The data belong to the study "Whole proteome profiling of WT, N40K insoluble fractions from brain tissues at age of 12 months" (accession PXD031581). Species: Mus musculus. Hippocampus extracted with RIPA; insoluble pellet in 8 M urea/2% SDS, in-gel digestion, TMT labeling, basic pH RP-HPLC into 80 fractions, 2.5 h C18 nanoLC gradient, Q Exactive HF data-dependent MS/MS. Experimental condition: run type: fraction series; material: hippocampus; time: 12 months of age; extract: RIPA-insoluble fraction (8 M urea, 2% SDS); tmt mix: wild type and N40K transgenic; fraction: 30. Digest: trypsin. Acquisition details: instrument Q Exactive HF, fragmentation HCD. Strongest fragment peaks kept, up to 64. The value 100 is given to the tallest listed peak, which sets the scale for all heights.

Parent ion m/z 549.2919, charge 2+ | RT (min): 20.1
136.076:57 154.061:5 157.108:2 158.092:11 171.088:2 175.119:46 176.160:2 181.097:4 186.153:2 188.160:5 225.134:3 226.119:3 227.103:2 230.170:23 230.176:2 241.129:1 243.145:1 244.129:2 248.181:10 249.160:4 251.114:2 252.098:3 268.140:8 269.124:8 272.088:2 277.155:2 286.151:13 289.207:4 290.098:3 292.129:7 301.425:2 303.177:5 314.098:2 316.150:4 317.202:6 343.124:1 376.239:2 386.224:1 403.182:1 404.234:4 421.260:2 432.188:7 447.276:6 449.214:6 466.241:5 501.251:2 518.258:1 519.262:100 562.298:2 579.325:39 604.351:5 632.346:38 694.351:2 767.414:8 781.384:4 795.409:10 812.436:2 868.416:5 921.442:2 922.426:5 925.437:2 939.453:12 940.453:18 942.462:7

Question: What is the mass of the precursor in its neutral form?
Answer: Multiplying (m/z − 1.00728) by 2 gives a neutral mass of 1096.569 Da.

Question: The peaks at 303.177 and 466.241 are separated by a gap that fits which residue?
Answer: Spacing 163.064 -> tyrosine (Y), residue mass 163.063.

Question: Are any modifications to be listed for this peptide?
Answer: Yes, this peptide carries a TMT 6/10/11-plex tag on the N-terminus.

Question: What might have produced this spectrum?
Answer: [TMT6plex]-SSDLYQR 99%

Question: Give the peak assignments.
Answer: 519.262 b3 | 136.076 imm Y | 175.119 y1 | 579.325 y4 | 632.346 b4 | 230.170 tag ion | 286.151 y2-17 | 158.092 y1-17 | 795.409 b5 | 767.414 a5 | 292.129 internal YQ | 317.202 b1 | 449.214 y3-17 | 604.351 a4 | 303.177 y2 | 466.241 y3 | 404.234 b2 | 316.150 internal SDL | 781.384 y6 | 289.207 a1 | 249.160 internal LY-28 | 562.298 y4-17 | 501.251 b3-18 | 157.108 y1-18 | 277.155 internal LY | 376.239 a2 | 694.351 y5 | 386.224 b2-18

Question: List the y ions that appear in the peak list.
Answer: y1, y2, y3, y4, y5 and y6.

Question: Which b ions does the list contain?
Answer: b1, b2, b3, b4 and b5.